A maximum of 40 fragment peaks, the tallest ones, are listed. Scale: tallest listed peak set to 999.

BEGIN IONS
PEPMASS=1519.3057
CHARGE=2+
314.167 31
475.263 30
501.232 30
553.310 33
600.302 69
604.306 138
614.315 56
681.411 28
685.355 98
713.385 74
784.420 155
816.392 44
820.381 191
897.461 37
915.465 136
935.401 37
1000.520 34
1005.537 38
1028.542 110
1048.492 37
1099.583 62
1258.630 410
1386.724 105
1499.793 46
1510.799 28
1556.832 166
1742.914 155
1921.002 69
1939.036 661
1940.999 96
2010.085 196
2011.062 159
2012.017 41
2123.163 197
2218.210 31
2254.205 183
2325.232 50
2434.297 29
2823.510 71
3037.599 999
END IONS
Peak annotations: 475.263 = y4, 604.306 = y5 +E, 820.381 = y7 +TD, 935.401 = y8 +D, 1048.492 = y9 +L, 1258.630 = y11 +PL, 1386.724 = y12 +K, 1499.793 = y13 +L, 1556.832 = y14 +G, 1742.914 = y15 +W, 1939.036 = y17 +PV, 2010.085 = y18 +A, 1005.537 = y18^2, 2123.163 = y19 +L, 2254.205 = y20 +M, 2325.232 = y21 +A, 2823.510 = y26, 314.167 = b3 +VDV, 600.302 = b6 +QSA, 713.385 = b7 +L, 784.420 = b8 +A, 915.465 = b9 +M, 1028.542 = b10 +L, 1099.583 = b11 +A, 2218.210 = b21, 2434.297 = b23 +TD, 1921.002 = y17-H2O, 897.461 = b9-H2O, 1510.799 = prec-NH3^2, 3037.599 = prec, 553.310 = int. PVWGL, 681.411 = int. PVWGLK
Potential peptides:
- VDVQSALAMLAPVWGLKPLLDTDEQTAR (0.99)
Precursor error: +0.5 ppm; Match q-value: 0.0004; Protein match: citrate synthase (unknown stereospecificity) (citA3, A0ABY3Z0Q5); Protein positions: 77-104; Protein's organism: Streptomyces rimosus; Measured neutral mass: 3036.597 Da; Stretches of unproven order: V1-D2, Q4-A6, P12-V13, P18-L19, T22-D23, Q25-R28

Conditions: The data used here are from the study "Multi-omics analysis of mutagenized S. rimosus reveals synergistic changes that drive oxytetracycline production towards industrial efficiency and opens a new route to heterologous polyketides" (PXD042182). Sample from Streptomyces rimosus subsp. rimosus. Recorded for this sample: material: cells. Enzyme: trypsin. Acquisition was done on Q Exactive HF. Fragments with a clear isotope pattern were recalculated as singly charged ions.